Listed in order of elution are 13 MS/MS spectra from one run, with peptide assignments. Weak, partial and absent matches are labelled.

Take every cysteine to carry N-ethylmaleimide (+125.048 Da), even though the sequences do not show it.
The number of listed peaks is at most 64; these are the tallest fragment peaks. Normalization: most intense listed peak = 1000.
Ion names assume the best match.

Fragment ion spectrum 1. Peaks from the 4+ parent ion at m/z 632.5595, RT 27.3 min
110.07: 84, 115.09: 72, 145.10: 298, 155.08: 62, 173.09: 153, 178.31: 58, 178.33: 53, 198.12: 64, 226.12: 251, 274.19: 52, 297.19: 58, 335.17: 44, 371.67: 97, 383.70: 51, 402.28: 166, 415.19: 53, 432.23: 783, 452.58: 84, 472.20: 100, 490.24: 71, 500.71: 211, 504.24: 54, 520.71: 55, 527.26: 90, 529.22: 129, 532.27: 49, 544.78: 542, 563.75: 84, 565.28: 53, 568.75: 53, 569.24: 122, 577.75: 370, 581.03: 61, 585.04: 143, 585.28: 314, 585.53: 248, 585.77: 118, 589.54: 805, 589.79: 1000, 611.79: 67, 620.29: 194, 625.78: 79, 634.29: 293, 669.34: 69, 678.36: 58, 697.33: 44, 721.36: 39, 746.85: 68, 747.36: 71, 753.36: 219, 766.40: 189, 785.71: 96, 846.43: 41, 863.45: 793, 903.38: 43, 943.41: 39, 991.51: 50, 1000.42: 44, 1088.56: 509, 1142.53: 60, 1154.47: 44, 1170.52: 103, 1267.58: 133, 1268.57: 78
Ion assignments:
  532.27 y5
  669.34 y6 +H
  335.17 y6 2+
  766.40 y7 +P
  383.70 y7 2+
  863.45 y8 +P
  432.23 y8 2+
  991.51 y9 +Q
  1088.56 y10 +P
  544.78 y10 2+
  678.36 y13 2+ +PGI
  452.58 y13 3+
  697.33 y20 3+
  753.36 y22 3+ +PA
  565.28 y22 4+
  785.71 y23 3+ +P
  589.54 y23 4+
  173.09 b2 +TA
  620.29 b19 3+
  846.43 y8-NH3
  155.08 b2-H2O
  577.75 b12-H2O 2+
  145.10 a2
  198.12 internal-PQ-CO
  226.12 internal-PQ
  490.24 internal-PPASH
  110.07 H immonium
  589.79 y23 4+ isotope
Putative peptide: TAPPASHHDSNGPGIPQPPHTAGQR 90%
Modifications: none | Molecular formula: C107H163N37O35 | Matched intensity: 66% | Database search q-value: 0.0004 | Organism: Rhodotorula toruloides | Residues the ladder does not order: T1-A2, P4-A5, S6-G12, P13-I15, T21-R25

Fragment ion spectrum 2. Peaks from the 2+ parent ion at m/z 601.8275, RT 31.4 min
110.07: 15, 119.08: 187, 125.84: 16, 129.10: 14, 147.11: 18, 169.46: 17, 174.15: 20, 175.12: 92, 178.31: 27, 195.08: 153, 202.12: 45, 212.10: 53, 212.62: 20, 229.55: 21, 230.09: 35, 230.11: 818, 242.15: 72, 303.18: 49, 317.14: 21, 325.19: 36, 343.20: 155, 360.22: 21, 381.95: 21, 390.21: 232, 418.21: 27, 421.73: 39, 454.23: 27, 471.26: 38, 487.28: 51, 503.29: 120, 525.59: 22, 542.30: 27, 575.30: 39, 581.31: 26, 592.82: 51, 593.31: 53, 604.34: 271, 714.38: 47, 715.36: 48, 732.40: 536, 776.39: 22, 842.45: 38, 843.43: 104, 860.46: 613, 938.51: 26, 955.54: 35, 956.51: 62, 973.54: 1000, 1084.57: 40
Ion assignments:
  175.12 y1 +R
  303.18 y2 +Q
  390.21 y3 +S
  503.29 y4 +L
  604.34 y5 +T
  732.40 y6 +Q
  860.46 y7 +Q
  973.54 y8 +L
  487.28 y8 2+
  230.11 b2 +TQ
  343.20 b3 +L
  471.26 b4 +Q
  714.38 y6-H2O
  842.45 y7-H2O
  843.43 y7-NH3
  421.73 y7-H2O 2+
  955.54 y8-H2O
  956.51 y8-NH3
  1084.57 y9-NH3
  542.30 y9-H2O 2+
  212.10 b2-H2O
  325.19 b3-H2O
  454.23 b4-NH3
  202.12 a2
  592.82 parent-H2O 2+
  593.31 parent-NH3 2+
  242.15 internal-QL
Putative peptide: TQLQQTLSQR 99%
Modifications: none | Molecular formula: C49H87N17O18 | Matched intensity: 85% | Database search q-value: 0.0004 | Residues the ladder does not order: T1-Q2

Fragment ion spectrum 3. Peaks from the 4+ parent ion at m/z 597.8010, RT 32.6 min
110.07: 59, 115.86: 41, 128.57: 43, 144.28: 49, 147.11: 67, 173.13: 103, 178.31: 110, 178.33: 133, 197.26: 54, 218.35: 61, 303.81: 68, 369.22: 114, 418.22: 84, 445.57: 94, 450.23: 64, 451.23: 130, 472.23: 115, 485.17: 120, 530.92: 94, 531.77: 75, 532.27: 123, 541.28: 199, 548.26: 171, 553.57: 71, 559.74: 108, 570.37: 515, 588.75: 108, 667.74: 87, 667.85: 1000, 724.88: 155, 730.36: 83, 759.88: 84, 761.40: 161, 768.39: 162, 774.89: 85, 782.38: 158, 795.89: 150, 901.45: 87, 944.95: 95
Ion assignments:
  369.22 y3 +PPR
  667.85 y13 2+
  445.57 y13 3+
  724.88 y14 2+ +N
  768.39 y15 2+ +S
  782.38 b8
  944.95 b20 2+
  759.88 y15-NH3 2+
Putative peptide: GDTRPPSAASNPTRPPSAAGMPPR 90%
Modifications: none | Molecular formula: C99H162N34O33S | Matched intensity: 35% | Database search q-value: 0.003 | Residues the ladder does not order: G1-A8, P12-G20, P22-R24

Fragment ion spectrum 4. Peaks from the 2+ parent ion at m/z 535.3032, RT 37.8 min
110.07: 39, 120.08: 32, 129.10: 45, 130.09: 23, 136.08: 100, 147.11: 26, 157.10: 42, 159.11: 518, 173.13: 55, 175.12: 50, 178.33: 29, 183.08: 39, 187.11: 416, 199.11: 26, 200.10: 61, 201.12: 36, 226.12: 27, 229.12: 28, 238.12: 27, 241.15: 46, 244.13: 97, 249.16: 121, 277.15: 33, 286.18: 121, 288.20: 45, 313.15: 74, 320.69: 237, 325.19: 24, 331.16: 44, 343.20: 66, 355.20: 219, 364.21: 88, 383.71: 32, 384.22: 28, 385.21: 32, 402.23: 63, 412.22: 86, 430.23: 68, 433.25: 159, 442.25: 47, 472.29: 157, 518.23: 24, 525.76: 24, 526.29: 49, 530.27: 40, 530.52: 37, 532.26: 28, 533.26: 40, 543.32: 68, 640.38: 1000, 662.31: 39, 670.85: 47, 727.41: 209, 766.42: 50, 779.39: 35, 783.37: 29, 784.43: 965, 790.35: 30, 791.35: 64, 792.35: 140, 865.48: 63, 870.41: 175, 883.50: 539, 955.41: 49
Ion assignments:
  175.12 y1 +R
  288.20 y2 +I
  472.29 y4 +PS
  543.32 y5 +A
  640.38 y6 +P
  320.69 y6 2+
  727.41 y7 +S
  364.21 y7 2+
  784.43 y8 +G
  883.50 y9 +V
  442.25 y9 2+
  187.11 b2 +SV
  286.18 b3 +V
  343.20 b4 +G
  430.23 b5 +S
  355.20 y7-H2O 2+
  766.42 y8-H2O
  383.71 y8-H2O 2+
  865.48 y9-H2O
  433.25 y9-H2O 2+
  325.19 b4-H2O
  412.22 b5-H2O
  159.11 a2
  402.23 a5
  129.10 internal-VG-CO
  157.10 internal-VG
  173.13 internal-SI-CO
  201.12 internal-SI
  226.12 internal-VGS-H2O
  244.13 internal-VGS
  313.15 internal-GSPA
Putative peptide: SVVGSPAPSIR 99%
Modifications: none | Molecular formula: C46H80N14O15 | Matched intensity: 78% | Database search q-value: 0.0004 | Residues the ladder does not order: S1-V2, P8-S9

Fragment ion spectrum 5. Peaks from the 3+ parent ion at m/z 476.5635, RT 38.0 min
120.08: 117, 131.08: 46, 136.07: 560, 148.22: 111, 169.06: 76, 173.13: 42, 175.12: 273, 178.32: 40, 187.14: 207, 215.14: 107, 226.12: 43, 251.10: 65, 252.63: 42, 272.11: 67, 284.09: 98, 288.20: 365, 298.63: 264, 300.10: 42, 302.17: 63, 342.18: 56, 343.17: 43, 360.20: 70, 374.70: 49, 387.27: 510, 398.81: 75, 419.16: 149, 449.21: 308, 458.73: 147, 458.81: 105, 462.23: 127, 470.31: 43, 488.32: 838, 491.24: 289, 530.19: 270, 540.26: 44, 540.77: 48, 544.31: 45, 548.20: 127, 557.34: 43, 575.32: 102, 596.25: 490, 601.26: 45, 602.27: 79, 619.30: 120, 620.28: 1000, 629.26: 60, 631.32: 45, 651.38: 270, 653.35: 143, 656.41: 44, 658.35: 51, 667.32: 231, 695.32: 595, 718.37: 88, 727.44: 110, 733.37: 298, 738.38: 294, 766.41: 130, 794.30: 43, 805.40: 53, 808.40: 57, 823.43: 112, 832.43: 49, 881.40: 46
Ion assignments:
  175.12 y1 +R
  360.20 y3 +NA
  491.24 y4 +M
  620.28 y5 +E
  733.37 y6 +I
  832.43 y7 +V
  449.21 b3 +REY
  596.25 b4 +M(+15.99)
  298.63 b4 2+
  695.32 b5 +V
  808.40 b6 +I
  343.17 y3-NH3
  602.27 y5-H2O
  631.32 b5-CH4SO
  667.32 a5
  136.07 Y immonium
Putative peptide: REYM(+15.99)VIEMNAR 99%
Modifications: oxidation on M4 | Molecular formula: C59H98N18O19S2 | Matched intensity: 44% | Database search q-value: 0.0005 | Residues the ladder does not order: R1-Y3, N9-A10

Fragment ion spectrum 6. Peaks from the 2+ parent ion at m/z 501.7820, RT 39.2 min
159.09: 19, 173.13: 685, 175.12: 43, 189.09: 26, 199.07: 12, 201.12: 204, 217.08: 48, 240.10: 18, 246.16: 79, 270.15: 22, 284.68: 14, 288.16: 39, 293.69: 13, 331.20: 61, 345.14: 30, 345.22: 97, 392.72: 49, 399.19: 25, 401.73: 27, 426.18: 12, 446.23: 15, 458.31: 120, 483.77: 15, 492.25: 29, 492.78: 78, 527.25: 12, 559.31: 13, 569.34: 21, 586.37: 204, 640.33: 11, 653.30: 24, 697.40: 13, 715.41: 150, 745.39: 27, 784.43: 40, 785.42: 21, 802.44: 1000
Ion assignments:
  175.12 y1 +R
  246.16 y2 +A
  345.22 y3 +V
  458.31 y4 +L
  586.37 y5 +Q
  293.69 y5 2+
  715.41 y6 +E
  802.44 y7 +S
  401.73 y7 2+
  201.12 b2 +SL
  288.16 b3 +S
  569.34 y5-NH3
  697.40 y6-H2O
  784.43 y7-H2O
  785.42 y7-NH3
  392.72 y7-H2O 2+
  270.15 b3-H2O
  399.19 b4-H2O
  527.25 b5-H2O
  640.33 b6-H2O
  173.13 a2
  492.78 parent-H2O 2+
  189.09 internal-SE-CO
  199.07 internal-SE-H2O
  217.08 internal-SE
  345.14 internal-SEQ
Putative peptide: SLSEQLVAR 99%
Modifications: none | Molecular formula: C42H75N13O15 | Matched intensity: 93% | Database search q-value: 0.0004 | Residues the ladder does not order: S1-L2

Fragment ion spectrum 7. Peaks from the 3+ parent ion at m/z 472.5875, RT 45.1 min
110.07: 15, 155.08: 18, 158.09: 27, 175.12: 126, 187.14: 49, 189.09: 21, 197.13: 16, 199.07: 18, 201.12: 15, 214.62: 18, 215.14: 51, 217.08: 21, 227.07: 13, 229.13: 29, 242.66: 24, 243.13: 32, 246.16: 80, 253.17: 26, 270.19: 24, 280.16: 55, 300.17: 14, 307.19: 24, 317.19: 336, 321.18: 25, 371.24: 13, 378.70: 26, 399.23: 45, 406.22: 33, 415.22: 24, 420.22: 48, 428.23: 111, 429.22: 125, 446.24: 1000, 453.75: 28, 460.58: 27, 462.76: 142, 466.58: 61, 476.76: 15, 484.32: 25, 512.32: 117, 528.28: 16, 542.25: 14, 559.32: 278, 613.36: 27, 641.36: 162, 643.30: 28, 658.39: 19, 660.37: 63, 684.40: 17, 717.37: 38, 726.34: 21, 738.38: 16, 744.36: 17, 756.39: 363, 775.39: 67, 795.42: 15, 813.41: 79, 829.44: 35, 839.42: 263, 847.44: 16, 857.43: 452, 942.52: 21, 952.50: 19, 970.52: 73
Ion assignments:
  175.12 y1 +R
  246.16 y2 +A
  317.19 y3 +A
  446.24 y4 +E
  559.32 y5 +L
  280.16 y5 2+
  660.37 y6 +T
  775.39 y7 +D
  270.19 b2 +IR
  399.23 b3 +E
  512.32 b4 +L
  641.36 b5 +E
  321.18 b5 2+
  756.39 b6 +D
  378.70 b6 2+
  857.43 b7 +T
  429.22 b7 2+
  970.52 b8 +L
  158.09 y1-NH3
  229.13 y2-NH3
  300.17 y3-NH3
  428.23 y4-H2O
  214.62 y4-H2O 2+
  253.17 b2-NH3
  738.38 b6-H2O
  839.42 b7-H2O
  420.22 b7-H2O 2+
  952.50 b8-H2O
  476.76 b8-H2O 2+
  371.24 a3
  484.32 a4
  613.36 a5
  829.44 a7
  942.52 a8
  466.58 parent-H2O 3+
  187.14 internal-TL-CO
  189.09 internal-DT-CO
  197.13 internal-TL-H2O
  199.07 internal-DT-H2O
  215.14 internal-TL
  217.08 internal-DT
  243.13 internal-EL
  528.28 internal-RELE
Putative peptide: IRELEDTLEAAR 99%
Modifications: none | Molecular formula: C59H102N18O22 | Matched intensity: 88% | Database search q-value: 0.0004 | Residues the ladder does not order: I1-R2

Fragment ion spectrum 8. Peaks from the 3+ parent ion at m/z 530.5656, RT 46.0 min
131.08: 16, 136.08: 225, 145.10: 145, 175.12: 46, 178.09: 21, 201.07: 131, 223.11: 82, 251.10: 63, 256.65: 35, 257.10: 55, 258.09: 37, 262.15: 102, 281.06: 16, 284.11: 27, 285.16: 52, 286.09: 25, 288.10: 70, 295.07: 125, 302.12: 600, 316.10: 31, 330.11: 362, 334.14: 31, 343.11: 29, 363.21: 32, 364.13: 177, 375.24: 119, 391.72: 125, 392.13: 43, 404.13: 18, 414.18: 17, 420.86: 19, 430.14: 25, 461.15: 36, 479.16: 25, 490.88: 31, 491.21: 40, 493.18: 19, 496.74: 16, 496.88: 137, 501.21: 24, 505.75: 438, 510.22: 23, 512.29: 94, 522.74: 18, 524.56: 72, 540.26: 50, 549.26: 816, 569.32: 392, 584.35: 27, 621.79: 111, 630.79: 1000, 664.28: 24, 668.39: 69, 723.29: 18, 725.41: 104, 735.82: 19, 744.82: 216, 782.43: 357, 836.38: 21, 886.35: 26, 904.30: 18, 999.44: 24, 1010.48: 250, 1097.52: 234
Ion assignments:
  175.12 y1 +R
  262.15 y2 +S
  375.24 y3 +L
  512.29 y4 +H
  256.65 y4 2+
  569.32 y5 +G
  285.16 y5 2+
  668.39 y6 +V
  725.41 y7 +G
  363.21 y7 2+
  782.43 y8 +G
  391.72 y8 2+
  1010.48 y9 +C
  505.75 y9 2+
  1097.52 y10 +S
  549.26 y10 2+
  630.79 y11 2+ +Y
  420.86 y11 3+
  744.82 y12 2+ +C
  496.88 y12 3+
  330.11 b2 +TC
  493.18 b3 +Y
  496.74 y9-H2O 2+
  540.26 y10-H2O 2+
  621.79 y11-H2O 2+
  735.82 y12-H2O 2+
  904.30 b7-H2O
  302.12 a2
  524.56 parent-H2O 3+
  223.11 internal-YS-CO
  251.10 internal-YS
  258.09 internal-CG-CO
  286.09 internal-CG
  288.10 internal-SC-CO
  316.10 internal-SC
  343.11 internal-CGG
  364.13 internal-CY-CO
  392.13 internal-CY
  430.14 internal-SCGG
  461.15 internal-CYS-H2O
  479.16 internal-CYS
  136.08 Y immonium
Putative peptide: TCYSCGGVGHLSR 99%
Modifications: only the fixed ones | Molecular formula: C66H100N20O22S2 | Matched intensity: 89% | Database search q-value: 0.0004 | Residues the ladder does not order: none

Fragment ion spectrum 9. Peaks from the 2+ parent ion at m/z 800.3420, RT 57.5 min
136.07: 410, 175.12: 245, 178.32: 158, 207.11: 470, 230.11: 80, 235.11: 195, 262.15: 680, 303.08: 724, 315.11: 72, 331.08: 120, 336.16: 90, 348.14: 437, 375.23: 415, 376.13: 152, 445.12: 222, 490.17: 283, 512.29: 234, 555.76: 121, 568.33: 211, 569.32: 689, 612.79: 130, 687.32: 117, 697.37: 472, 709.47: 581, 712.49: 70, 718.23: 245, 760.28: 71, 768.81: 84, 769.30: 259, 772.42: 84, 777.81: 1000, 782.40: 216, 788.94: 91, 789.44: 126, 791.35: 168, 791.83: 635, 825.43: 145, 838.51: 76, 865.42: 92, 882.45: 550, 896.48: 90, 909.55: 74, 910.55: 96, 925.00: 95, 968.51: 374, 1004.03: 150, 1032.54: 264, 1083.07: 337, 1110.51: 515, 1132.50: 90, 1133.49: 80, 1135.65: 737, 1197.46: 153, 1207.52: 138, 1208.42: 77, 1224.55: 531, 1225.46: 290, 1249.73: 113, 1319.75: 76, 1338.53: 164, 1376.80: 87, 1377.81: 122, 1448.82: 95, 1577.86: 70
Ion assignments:
  175.12 y1 +R
  262.15 y2 +S
  375.23 y3 +I
  512.29 y4 +H
  569.32 y5 +G
  697.37 y6 +Q
  825.43 y7 +Q
  882.45 y8 +G
  1110.51 y9 +C
  555.76 y9 2+
  1224.55 y10 +N
  612.79 y10 2+
  376.13 b2 +CF
  490.17 b3 +N
  718.23 b4 +C
  1225.46 b9
  1338.53 b10 +I
  865.42 y8-NH3
  1207.52 y10-NH3
  1208.42 b9-NH3
  348.14 a2
  1197.46 a9
  791.35 parent-H2O 2+
  791.83 parent-NH3 2+
Putative peptide: CFNCGQQGHISR 99%
Modifications: only the fixed ones | Molecular formula: C66H98N22O21S2 | Matched intensity: 47% | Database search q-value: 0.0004 | Residues the ladder does not order: C1-F2
Apparently also in the isolation window: AYTGASGDVEAGALPEAEPPVLRK/3 at m/z 800.08, with b2 235.11, b3 336.16, y6 709.47, y8 909.55, y10 1135.65, y13 1376.80

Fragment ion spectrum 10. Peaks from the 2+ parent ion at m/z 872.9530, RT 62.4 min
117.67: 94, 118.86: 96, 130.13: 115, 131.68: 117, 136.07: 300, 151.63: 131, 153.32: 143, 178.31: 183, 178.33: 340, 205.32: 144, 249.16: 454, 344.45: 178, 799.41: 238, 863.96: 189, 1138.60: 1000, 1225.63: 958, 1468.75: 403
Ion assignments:
  799.41 y7
  1138.60 y10 +PEI
  1225.63 y11 +S
  1468.75 y14 +SGV
  249.16 a2
  863.96 parent-H2O 2+
  136.07 Y immonium
Putative peptide: LYSGVSPEIYTSTLSK 90%
Modifications: none | Molecular formula: C79H125N17O27 | Matched intensity: 70% | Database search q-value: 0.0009 | Organism: Rhodotorula toruloides | Residues the ladder does not order: L1-Y2, S3-V5, P7-I9, Y10-K16

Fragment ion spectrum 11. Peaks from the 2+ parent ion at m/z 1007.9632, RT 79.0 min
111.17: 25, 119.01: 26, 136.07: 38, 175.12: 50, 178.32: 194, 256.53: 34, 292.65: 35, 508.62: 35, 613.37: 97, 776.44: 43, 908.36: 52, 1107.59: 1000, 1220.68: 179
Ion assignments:
  175.12 y1 +R
  613.37 y5
  776.44 y6 +Y
  1107.59 y9 +PAY
  1220.68 y10 +L
  908.36 b7
  136.07 Y immonium
Putative peptide: DCSNSYLPAYYPIVER 90%
Modifications: only the fixed ones | Molecular formula: C91H131N21O29S | Matched intensity: 81% | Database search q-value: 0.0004 | Residues the ladder does not order: D1-Y6, P8-Y10, P12-E15

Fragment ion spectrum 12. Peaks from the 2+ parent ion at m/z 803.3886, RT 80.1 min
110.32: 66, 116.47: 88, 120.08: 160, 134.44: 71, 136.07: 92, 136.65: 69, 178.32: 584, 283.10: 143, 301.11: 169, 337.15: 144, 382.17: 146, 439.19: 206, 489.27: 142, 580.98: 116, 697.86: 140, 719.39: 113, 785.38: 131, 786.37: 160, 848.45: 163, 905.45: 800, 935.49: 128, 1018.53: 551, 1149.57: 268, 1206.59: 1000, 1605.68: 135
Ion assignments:
  489.27 y5
  719.39 y7 +MV
  905.45 y9 +GE
  1018.53 y10 +L
  1149.57 y11 +M
  1206.59 y12 +G
  301.11 b3 +ENG
  283.10 b3-H2O
  382.17 b4-H2O
  439.19 b5-H2O
Putative peptide: ENGVGMLGEMVLSGGR 90%
Modifications: none | Molecular formula: C65H112N20O23S2 | Matched intensity: 61% | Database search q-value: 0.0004 | Residues the ladder does not order: E1-G3, G8-E9, M10-V11, L12-R16

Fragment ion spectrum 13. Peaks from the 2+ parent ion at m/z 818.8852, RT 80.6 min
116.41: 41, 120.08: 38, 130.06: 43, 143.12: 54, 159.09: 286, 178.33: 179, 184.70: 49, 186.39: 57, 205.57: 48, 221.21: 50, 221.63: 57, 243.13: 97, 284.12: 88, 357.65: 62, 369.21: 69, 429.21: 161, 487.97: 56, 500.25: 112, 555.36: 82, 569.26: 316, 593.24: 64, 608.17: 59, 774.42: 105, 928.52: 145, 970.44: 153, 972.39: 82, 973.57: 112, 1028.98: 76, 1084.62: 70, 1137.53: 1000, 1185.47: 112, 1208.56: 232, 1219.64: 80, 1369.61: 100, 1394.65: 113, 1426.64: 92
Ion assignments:
  1137.53 y10
  569.26 y10 2+
  1208.56 y11 +A
  1394.65 y12 +W
  243.13 b2 +LE
  429.21 b3 +W
  500.25 b4 +A
  120.08 F immonium
  159.09 W immonium
Putative peptide: LEWAPSDWAFDATK 60%

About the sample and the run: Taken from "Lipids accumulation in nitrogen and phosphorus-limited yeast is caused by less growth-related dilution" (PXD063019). Species in the dataset: Yarrowia lipolytica and Rhodotorula toruloides. The sample: strain: IFO0880; material: cells; method: label-free data-dependent acquisition, Orbitrap Fusion Lumos. The protease used was trypsin. Method used for fragmentation: HCD.